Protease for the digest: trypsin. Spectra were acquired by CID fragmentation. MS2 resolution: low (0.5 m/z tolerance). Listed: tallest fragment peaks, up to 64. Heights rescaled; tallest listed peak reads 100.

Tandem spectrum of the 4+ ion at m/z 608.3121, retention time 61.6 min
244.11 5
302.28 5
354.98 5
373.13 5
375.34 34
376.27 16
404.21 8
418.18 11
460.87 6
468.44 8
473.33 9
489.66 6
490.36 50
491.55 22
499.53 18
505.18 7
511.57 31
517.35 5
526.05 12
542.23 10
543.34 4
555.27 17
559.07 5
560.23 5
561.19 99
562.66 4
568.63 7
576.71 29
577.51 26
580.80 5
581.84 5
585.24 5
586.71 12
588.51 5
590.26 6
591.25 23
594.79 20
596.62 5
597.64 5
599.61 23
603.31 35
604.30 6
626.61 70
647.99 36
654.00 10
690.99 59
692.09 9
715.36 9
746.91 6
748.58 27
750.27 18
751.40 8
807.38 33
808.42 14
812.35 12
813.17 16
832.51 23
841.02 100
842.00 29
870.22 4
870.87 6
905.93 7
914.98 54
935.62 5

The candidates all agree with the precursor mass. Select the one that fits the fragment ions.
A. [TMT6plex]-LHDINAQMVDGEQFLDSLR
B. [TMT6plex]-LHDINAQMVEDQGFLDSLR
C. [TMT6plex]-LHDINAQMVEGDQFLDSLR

B

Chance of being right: 0.99
Identified fragments: 302.28 (y5^2), 375.34 (y3), 404.21 (y7^2), 468.44 (y8^2), 490.36 (y4), 491.55 (y4+i), 511.57 (b7^2), 526.05 (y9^2), 576.71 (b8^2), 585.24 (y5-H2O), 590.26 (y10^2), 603.31 (y5), 604.30 (y5+i), 626.61 (b9^2), 690.99 (b10^2), 748.58 (b11^2), 750.27 (y6), 751.40 (y6+i), 807.38 (y7), 808.42 (y7+i), 812.35 (b12^2), 841.02 (b13^2), 935.62 (y8)